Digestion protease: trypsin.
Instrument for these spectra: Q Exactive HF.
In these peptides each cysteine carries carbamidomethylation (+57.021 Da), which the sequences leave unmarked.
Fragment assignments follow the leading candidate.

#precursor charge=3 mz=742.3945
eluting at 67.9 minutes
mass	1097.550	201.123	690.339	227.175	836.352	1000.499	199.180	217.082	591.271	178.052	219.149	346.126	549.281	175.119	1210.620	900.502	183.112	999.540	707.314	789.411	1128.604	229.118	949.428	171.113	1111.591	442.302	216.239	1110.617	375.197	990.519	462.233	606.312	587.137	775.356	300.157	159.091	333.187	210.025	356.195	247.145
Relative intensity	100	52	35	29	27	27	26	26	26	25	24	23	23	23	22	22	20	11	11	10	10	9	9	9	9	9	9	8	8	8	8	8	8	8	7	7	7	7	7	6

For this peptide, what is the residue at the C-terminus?
The residue is arginine (R).

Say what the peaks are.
{"175.119": "y1 +R", "333.187": "y3 +SA", "462.233": "y4 +E", "591.271": "y5 +E", "690.339": "y6 +V", "789.411": "y7 +V", "1000.499": "y9 +PN", "1097.550": "y10 +P", "549.281": "y10 2+", "1210.620": "y11 +L", "229.118": "b2 +EV", "1128.604": "b10", "990.519": "b18 2+", "1110.617": "b10-H2O", "1111.591": "b10-NH3", "201.123": "a2", "217.082": "int(SE)", "442.302": "int(LSLK)"}

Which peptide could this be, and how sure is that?
EVSEELSLKLPPNVVEESAR - confident, 99%

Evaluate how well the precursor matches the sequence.
Error in ppm: +1.3 (calculated m/z 742.3935).

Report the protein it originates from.
Alpha-2-macroglobulin (A2M, P01023), residues 926 to 945.

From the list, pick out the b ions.
b2, b10 and b18.

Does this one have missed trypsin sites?
1, namely after K9.